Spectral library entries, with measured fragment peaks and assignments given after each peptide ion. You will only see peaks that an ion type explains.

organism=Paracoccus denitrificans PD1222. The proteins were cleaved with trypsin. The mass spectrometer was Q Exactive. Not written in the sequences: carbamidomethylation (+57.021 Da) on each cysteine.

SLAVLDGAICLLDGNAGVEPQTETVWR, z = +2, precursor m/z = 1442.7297
2158.056 | 9 [y19];
2045.003 | 24 [y18];
2027.956 | 8 [y18-NH3];
1884.940 | 10 [y17];
1771.869 | 18 [y16];
1658.771 | 25 [y15];
1543.757 | 29 [y14];
1486.745 | 5 [y13];
1372.695 | 19 [y12];
1301.646 | 44 [y11];
1244.618 | 4 [y10];
1145.560 | 40 [y9];
1127.556 | 3 [y9-H2O];
1016.518 | 100 [y8];
1000.509 | 9 [b10];
840.479 | 5 [b9];
822.475 | 3 [b9-H2O];
791.408 | 12 [y6];
727.410 | 19 [b8];
709.388 | 13 [b8-H2O];
699.408 | 3 [a8];
690.358 | 3 [y5];
656.361 | 3 [b7];
638.349 | 4 [b7-H2O];
561.314 | 17 [y4];
502.234 | 3 [int(CLLD)];
466.300 | 3 [b5-H2O];
460.264 | 4 [y3];
371.230 | 15 [b4];
361.200 | 20 [y2];
357.176 | 3 [int(LDGA)];
343.233 | 3 [a4];
272.161 | 28 [b3];
201.123 | 9 [b2]
Probability correct: 99%